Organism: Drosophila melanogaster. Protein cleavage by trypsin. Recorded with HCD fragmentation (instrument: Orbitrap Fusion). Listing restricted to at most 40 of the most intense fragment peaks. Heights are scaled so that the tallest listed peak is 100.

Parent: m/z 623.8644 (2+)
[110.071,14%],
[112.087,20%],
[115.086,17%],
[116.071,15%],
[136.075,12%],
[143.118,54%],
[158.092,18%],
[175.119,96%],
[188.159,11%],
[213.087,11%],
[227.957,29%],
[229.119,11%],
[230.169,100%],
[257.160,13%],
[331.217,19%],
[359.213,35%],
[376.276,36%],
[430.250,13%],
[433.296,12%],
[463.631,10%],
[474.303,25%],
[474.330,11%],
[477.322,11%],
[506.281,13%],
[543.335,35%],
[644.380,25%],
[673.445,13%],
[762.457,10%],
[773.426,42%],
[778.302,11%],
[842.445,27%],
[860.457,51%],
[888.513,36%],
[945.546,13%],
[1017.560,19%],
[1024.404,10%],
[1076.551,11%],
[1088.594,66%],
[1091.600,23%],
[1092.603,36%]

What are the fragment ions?
175.119 → y1 +R
474.303 → y4 +SLV
888.513 → y8
359.213 → b1 +[TMT6plex]-E
430.250 → b2 +A
543.335 → b3 +L
644.380 → b4 +T
773.426 → b5 +E
860.457 → b6 +S
158.092 → y1-NH3
257.160 → y2-NH3
842.445 → b6-H2O
331.217 → a1
112.087 → immonium R-NH3
230.169 → cleaved tag

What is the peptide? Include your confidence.
[TMT6plex]-EALTESLVR - very high

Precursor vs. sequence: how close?
Compared with the calculated m/z (623.8639), the error amounts to +0.9 ppm.